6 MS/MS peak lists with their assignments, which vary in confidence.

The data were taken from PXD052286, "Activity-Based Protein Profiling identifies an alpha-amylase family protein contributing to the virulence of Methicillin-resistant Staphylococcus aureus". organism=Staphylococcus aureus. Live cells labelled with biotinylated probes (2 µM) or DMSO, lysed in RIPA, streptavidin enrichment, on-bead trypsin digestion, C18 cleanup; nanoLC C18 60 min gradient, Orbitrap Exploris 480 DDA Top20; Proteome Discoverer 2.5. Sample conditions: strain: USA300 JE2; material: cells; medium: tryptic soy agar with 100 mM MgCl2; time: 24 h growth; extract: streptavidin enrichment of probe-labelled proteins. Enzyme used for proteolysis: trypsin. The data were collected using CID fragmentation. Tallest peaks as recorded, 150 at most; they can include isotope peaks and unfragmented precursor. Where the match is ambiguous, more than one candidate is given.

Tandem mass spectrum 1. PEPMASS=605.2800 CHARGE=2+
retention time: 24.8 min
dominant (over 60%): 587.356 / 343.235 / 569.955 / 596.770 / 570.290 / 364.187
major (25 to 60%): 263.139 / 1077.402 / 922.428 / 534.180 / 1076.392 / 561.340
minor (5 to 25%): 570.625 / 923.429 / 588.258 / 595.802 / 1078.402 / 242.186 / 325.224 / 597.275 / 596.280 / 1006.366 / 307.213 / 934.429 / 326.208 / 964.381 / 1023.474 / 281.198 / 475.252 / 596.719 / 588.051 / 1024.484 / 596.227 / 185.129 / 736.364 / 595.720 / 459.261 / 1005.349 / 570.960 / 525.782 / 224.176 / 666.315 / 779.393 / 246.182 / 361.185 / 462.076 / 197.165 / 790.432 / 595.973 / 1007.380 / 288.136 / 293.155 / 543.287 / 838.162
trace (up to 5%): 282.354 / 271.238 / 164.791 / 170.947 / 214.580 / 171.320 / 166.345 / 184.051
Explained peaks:
y2 +VK	246.182
y4 +ND	475.252
y6 +NF	736.364
y8 +DA	922.428
y9 +T	1023.474
b2 +WT	288.136
b8	964.381
parent-H2O++	596.280
parent-NH3++	596.770
parent-NH3++ isotope	597.275
y8 isotope	923.429
y9 isotope	1024.484
Assignment: WTDANFNDVK (prob. 0.99)

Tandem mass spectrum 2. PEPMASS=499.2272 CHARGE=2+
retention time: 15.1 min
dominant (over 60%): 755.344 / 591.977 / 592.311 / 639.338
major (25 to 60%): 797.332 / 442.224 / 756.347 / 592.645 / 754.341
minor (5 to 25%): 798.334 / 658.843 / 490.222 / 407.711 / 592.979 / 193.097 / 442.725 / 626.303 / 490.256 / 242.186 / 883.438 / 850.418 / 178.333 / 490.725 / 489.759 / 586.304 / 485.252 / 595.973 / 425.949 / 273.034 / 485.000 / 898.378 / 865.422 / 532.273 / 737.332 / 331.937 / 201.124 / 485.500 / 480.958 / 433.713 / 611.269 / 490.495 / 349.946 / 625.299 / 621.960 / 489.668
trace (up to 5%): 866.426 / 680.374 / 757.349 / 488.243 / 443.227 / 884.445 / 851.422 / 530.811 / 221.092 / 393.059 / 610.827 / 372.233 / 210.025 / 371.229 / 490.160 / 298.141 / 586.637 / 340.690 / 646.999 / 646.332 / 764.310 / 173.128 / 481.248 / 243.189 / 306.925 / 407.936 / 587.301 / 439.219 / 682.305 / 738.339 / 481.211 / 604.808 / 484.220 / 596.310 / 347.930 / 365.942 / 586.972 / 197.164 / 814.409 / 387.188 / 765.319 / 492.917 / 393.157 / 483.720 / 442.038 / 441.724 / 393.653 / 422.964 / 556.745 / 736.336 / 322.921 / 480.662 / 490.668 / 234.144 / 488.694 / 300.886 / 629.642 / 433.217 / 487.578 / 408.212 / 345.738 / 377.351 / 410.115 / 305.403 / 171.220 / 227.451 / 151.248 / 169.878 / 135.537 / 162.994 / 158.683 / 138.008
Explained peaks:
y2 +SK	234.144
y5 +DFD	611.269
y6 +A	682.305
y7 +D	797.332
y8 +T	898.378
b2 +VT	201.124
b4 +DA	387.188
b7 +DFD	764.310
b3-H2O	298.141
a2	173.128
parent-H2O++	490.222
b7 isotope	765.319
y7 isotope	798.334
Assignment: VTDADFDSK (prob. 0.90)

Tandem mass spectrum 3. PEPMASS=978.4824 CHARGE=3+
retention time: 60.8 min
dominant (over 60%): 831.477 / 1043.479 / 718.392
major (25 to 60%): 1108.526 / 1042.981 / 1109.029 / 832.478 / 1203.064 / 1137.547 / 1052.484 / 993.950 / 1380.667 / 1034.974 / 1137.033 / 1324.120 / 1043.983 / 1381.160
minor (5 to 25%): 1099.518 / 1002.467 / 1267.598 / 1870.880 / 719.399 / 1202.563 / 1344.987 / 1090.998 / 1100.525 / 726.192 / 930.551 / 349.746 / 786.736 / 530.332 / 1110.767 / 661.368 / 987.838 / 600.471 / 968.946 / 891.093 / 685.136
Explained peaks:
y4	530.332
y5 +M	661.368
y6 +G	718.392
y7 +I	831.477
y8 +V	930.551
b18++	1002.467
b20++ +VI	1108.526
b21++ +G	1137.033
b22++ +M	1202.563
b18-NH3++	993.950
b19-H2O++	1042.981
b19-NH3++	1043.479
b20-H2O++	1099.518
y6 isotope	719.399
y7 isotope	832.478
b19-NH3++ isotope	1043.983
b20++ isotope	1109.029
b22++ isotope	1203.064
Assignment: VHDDFNENDLVLGEYAATVIGMEILR (prob. 0.60) or another sequence or form (prob. 0.40)

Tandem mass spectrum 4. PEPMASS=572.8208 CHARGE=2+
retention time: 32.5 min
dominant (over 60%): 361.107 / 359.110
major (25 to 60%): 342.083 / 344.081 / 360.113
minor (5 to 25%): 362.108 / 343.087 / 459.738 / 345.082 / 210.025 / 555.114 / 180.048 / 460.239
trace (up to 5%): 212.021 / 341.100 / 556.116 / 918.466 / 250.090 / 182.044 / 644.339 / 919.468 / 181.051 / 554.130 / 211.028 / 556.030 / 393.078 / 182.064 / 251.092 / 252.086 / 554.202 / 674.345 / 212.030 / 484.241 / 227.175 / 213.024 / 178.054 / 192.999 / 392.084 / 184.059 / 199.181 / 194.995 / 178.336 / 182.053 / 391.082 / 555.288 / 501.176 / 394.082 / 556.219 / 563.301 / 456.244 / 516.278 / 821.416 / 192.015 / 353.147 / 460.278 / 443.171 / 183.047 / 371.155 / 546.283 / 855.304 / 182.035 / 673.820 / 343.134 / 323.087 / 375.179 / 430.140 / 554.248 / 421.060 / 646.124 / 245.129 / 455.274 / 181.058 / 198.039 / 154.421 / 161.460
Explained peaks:
y6	674.345
y7 +F	821.416
y8 +P	918.466
y8++	459.738
y9++ +L	516.278
b2 +IL	227.175
a2	199.181
y8++ isotope	460.239
y8 isotope	919.468
Assignment: ILPFDANNIK (prob. 0.60) or another sequence or form (prob. 0.40)

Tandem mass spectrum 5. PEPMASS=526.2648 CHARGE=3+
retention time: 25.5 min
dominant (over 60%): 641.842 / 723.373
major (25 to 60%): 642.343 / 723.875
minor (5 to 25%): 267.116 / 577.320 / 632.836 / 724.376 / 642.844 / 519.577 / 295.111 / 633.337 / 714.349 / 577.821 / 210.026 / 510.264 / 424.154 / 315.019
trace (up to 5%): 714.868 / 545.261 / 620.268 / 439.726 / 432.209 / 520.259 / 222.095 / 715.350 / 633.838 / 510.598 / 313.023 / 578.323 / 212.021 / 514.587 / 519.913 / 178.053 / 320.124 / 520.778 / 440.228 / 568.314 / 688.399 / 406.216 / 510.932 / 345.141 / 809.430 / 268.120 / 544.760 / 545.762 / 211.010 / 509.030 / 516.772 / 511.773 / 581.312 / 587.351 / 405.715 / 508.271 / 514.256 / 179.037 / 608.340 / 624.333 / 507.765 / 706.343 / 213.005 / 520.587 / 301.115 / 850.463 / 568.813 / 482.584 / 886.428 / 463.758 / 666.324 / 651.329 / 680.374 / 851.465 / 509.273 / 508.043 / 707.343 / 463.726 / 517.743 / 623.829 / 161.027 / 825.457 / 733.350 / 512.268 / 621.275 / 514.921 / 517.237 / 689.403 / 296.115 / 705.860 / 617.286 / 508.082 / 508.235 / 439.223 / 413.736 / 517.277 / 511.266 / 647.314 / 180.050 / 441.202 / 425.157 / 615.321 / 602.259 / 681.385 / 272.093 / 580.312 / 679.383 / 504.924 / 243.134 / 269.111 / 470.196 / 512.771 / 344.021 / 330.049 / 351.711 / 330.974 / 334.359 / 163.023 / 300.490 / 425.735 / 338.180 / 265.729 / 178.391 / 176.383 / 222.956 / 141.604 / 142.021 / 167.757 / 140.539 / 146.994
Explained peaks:
y5	587.351
y6 +T	688.399
y7 +H	825.457
y8++ +T	463.758
y9++ +N	520.778
y10++ +L	577.320
y11++ +E	641.842
y12++ +Y	723.373
y12+++	482.584
b2 +MY	295.111
b3 +E	424.154
y9-H2O++	511.773
y9-NH3++	512.268
y10-H2O++	568.314
y11-H2O++	632.836
a2	267.116
parent-H2O+++	520.259
EL internal	243.134
a2 isotope	268.120
b2 isotope	296.115
b3 isotope	425.157
y9-NH3++ isotope	512.771
y10-H2O++ isotope	568.813
y10++ isotope	577.821
y10++ 2nd isotope	578.323
y11-H2O++ isotope	633.337
y11-H2O++ 2nd isotope	633.838
y11++ isotope	642.343
y11++ 2nd isotope	642.844
y6 isotope	689.403
y12++ isotope	723.875
y12++ 2nd isotope	724.376
Assignment: MYELNTHTGEIIR (prob. 0.99)

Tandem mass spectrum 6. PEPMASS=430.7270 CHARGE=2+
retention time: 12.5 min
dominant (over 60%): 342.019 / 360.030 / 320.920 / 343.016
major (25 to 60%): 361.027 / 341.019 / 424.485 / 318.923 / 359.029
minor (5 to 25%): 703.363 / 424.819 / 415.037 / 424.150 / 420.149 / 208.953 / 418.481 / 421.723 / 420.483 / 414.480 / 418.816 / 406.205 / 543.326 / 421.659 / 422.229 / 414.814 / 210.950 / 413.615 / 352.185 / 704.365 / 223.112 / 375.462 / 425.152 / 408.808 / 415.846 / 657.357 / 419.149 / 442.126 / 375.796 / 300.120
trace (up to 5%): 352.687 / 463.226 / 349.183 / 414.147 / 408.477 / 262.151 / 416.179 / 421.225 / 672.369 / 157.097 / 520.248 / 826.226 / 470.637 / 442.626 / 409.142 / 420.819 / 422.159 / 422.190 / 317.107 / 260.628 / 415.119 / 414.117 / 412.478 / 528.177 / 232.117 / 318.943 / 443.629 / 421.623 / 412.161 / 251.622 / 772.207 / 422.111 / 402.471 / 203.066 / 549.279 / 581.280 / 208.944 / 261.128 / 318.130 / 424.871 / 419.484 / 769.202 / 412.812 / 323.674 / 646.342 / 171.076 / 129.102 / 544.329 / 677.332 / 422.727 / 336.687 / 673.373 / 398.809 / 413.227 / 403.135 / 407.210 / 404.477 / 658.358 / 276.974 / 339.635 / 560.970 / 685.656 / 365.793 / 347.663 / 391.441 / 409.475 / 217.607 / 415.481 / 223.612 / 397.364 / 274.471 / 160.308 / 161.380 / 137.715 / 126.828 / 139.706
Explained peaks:
y2 +SR	262.151
y5 +PLA	543.326
y6 +E	672.369
y6++	336.687
b3 +STE	318.130
b2-H2O	171.076
b3-H2O	300.120
parent-H2O++	421.723
y5 isotope	544.329
y6 isotope	673.373
Assignment: STEPLASR (prob. 0.80) or another sequence or form (prob. 0.20)